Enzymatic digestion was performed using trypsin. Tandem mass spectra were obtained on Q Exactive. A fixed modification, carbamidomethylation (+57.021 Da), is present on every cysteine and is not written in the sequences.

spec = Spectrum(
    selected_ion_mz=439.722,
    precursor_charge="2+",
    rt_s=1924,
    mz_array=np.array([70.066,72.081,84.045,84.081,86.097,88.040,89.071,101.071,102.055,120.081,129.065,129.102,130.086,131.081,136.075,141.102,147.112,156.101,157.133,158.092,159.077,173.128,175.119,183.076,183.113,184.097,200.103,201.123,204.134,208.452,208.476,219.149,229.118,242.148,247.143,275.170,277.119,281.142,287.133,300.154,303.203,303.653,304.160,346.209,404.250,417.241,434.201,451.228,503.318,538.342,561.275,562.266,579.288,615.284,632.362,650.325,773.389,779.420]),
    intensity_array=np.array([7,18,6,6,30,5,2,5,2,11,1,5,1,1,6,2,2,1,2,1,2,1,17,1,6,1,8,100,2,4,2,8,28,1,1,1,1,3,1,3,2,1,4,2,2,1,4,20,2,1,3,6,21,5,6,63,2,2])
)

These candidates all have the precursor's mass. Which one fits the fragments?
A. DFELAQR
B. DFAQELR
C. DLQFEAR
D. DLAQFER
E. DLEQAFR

Option D.

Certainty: 99%
Fragment matches: 84.045 is imm. E-H2O | 86.097 is imm. L/I | 88.040 is a1 | 101.071 is imm. Q | 102.055 is imm. E | 120.081 is imm. F | 158.092 is y1-NH3 | 175.119 is y1 | 200.103 is int(AQ) | 201.123 is a2 | 229.118 is b2 | 277.119 is int(FE) | 281.142 is y4-H2O++ | 287.133 is y2-NH3 | 300.154 is b3 | 304.160 is y2 | 434.201 is y3-NH3 | 451.228 is y3 | 561.275 is y4-H2O | 562.266 is y4-NH3 | 579.288 is y4 | 650.325 is y5